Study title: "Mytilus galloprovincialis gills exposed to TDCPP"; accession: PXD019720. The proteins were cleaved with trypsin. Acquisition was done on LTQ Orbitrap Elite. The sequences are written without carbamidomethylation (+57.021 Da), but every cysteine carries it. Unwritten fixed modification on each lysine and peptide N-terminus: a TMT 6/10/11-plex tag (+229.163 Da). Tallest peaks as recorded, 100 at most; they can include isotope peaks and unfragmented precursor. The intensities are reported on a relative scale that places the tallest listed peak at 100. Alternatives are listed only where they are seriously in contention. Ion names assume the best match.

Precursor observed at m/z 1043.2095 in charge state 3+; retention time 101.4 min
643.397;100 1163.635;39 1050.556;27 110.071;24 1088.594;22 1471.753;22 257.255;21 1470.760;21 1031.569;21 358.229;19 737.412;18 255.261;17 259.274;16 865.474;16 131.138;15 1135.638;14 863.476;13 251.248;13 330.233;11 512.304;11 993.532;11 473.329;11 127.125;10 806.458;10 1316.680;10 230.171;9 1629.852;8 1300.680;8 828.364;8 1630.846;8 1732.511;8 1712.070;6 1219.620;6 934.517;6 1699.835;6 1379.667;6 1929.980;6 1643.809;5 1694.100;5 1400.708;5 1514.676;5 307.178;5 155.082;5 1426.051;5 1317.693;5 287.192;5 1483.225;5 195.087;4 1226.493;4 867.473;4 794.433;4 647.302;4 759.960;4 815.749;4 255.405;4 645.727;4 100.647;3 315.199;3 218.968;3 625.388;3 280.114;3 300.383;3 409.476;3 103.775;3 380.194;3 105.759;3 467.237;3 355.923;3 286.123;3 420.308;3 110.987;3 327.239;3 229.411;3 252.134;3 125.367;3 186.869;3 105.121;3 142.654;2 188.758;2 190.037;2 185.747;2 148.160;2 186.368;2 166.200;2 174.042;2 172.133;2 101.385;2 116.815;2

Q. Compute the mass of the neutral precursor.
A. Take the m/z, subtract 1.00728, multiply what remains by 3, and you get 3126.607 Da.

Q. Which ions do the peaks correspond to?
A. y2 +PK = 473.329, y4 +P(ox)G = 643.397, y5 +Y = 806.458, y6 +G = 863.476, y7 +A = 934.517, y8 +P = 1031.569, y9 +G = 1088.594, y10 +M = 1219.620, y11 +P = 1316.680, y13 +PG = 1470.760, b1 +G = 287.192, b2 +A = 358.229, b4 +PG = 512.304, b6 +PQ = 737.412, b7 +G = 794.433, b8 +A = 865.474, b9 +Q = 993.532, b10 +G = 1050.556, b11 +L = 1163.635, b12 +H = 1300.680, y4-H2O = 625.388, a2 = 330.233, a11 = 1135.638, int(PG) = 155.082, int(HG) = 195.087, int(PGP) = 252.134, int(GPM) = 286.123, int(PGPQ) = 380.194, H immonium = 110.071, whole tag = 230.171, tag reporter = 127.125, tag reporter = 131.138, y11 isotope = 1317.693, y13 isotope = 1471.753

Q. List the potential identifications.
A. GAPGPQGAQGLHGATGAPGPMGPAGYP(ox)GPK
Estimated probability: 99%

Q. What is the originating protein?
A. Uncharacterized protein (MGAL_10B003274, A0A8B6EZW5), residues 216 to 245.

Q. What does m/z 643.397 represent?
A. m/z 643.397 represents y4, namely the last 4 residues (PGPK), charge 1+.

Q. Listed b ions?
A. b1, b2, b4, b6, b7, b8, b9, b10, b11 and b12.